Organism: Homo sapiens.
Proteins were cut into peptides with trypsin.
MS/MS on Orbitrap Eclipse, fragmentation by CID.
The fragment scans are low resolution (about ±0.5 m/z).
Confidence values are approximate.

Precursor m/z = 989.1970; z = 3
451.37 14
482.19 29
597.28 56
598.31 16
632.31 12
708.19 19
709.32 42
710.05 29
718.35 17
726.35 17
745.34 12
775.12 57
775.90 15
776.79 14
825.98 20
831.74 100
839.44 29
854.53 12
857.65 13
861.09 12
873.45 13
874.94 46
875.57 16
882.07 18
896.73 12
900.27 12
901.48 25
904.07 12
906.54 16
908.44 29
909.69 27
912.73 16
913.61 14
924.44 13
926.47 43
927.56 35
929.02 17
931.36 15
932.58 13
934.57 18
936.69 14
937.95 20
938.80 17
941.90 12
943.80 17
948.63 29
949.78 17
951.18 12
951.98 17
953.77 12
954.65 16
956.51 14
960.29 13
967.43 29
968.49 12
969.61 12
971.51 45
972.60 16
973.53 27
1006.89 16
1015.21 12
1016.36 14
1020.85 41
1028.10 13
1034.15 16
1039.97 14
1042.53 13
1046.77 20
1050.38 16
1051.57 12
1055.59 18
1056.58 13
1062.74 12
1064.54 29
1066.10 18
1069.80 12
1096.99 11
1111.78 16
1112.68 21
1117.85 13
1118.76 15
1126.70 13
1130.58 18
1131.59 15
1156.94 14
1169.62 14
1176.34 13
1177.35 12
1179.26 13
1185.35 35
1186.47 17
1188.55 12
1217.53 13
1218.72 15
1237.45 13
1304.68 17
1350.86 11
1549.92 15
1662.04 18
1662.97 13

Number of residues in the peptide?
A total of 24 residues.

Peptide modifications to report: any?
Modified: yes (a TMTpro tag on the N-terminus).

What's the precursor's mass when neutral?
Neutral mass: 2964.569 Da; formula: (m/z − 1.00728) × 3.

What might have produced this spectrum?
[+304.2071]-DLVILLYETALLSSGFSLEDPQTH (secure)

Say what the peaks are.
831.74: b12++, 775.12: b11++, 597.28: y5+, 874.94: b13++, 971.51: b6+, 926.47: y8+, 709.32: y13++, 1020.85: b16++, 1185.35: b19++, 908.44: y8-H2O+, 839.44: y7+, 482.19: y4+, 1130.58: y10+, 1662.04: b12+, 726.35: y6+, 1304.68: y12+, 598.31: y5+ M+1, 972.60: b6+ M+1, 1131.59: y10+ M+1, 1217.53: y11+, 1662.97: b12+ M+1, 1176.34: b19-H2O++, 632.31: b3+

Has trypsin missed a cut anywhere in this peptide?
The peptide contains none.